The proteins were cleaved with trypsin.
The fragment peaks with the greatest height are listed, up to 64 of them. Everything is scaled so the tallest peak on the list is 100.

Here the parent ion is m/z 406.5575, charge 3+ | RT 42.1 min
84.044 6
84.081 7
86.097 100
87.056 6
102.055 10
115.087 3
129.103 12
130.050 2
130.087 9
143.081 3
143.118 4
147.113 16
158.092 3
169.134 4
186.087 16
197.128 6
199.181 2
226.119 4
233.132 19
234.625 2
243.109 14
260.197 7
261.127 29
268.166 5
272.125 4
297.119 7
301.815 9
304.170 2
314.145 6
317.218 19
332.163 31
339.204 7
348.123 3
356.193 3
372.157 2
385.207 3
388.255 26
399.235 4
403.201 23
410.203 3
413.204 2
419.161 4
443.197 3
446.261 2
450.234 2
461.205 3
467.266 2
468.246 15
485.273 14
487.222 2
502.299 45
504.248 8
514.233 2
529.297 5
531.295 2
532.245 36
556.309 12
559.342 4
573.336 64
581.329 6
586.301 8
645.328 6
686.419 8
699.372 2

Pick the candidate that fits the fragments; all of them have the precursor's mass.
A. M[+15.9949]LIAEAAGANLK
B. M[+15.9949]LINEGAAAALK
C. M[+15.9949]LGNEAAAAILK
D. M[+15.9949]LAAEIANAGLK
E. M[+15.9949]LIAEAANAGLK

D, peptide M[+15.9949]LAAEIANAGLK.

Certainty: 99%
Fragment ions:
* 147.113 = y1
* 260.197 = y2
* 317.218 = y3
* 388.255 = y4
* 502.299 = y5
* 573.336 = y6
* 686.419 = y7
* 261.127 = b2
* 332.163 = b3
* 403.201 = b4
* 532.245 = b5
* 645.328 = b6
* 129.103 = y1-H2O
* 130.087 = y1-NH3
* 485.273 = y5-NH3
* 556.309 = y6-NH3
* 197.128 = b2-CH4SO
* 268.166 = b3-CH4SO
* 339.204 = b4-CH4SO
* 468.246 = b5-CH4SO
* 514.233 = b5-H2O
* 581.329 = b6-CH4SO
* 233.132 = a2
* 304.170 = a3
* 504.248 = a5
* 115.087 = int. AA-CO
* 143.081 = int. AA
* 158.092 = int. AN-CO
* 186.087 = int. AN
* 243.109 = int. NAG
* 272.125 = int. AAE
* 314.145 = int. ANAG
* 356.193 = int. NAGL
* 385.207 = int. LAAE
* 84.044 = immonium E-H2O
* 84.081 = immonium K-NH3
* 86.097 = immonium L/I
* 87.056 = immonium N
* 102.055 = immonium E